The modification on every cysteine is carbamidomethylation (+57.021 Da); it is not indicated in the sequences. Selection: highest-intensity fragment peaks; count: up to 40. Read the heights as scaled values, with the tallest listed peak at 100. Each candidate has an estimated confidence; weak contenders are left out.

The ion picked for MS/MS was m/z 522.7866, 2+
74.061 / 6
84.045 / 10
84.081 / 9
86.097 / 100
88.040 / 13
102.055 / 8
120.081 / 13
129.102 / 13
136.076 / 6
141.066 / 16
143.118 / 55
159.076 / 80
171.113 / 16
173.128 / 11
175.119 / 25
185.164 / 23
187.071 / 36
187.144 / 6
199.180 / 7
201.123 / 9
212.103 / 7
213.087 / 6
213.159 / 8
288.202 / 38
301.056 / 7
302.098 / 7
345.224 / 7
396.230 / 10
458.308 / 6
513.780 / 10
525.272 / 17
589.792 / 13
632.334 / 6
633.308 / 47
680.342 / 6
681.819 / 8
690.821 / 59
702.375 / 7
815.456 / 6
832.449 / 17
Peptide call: QTLDELGIR [99%]
Mods: none; Chemical formula: C44H77N13O16; Theoretical neutral mass: 1043.5611 Da; Error: -2.4 ppm; Share of listed intensity explained: 33%; Bond coverage: 6 of 8; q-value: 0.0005; Protein: Aminotransferase class I/classII large domain-containing protein (TRIADDRAFT_64185, B3S5P5); Protein positions: 345-353
Marked peaks: 74.061 (immonium T); 84.045 (immonium E-H2O); 86.097 (immonium L/I); 88.040 (immonium D); 102.055 (immonium E); 175.119 (y1); 212.103 (b2-H2O); 213.087 (b2-NH3); 288.202 (y2); 345.224 (y3); 458.308 (y4); 513.780 (precursor-H2O++); 702.375 (y6); 815.456 (y7)

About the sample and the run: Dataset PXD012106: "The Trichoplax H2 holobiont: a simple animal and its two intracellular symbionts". Material from Trichoplax sp. H2 was analysed. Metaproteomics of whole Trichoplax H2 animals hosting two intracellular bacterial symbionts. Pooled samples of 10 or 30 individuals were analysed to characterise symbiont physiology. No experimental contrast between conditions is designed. Recorded for this sample: material: whole animals. The digestion used trypsin. Spectra from Q Exactive, fragmentation method HCD.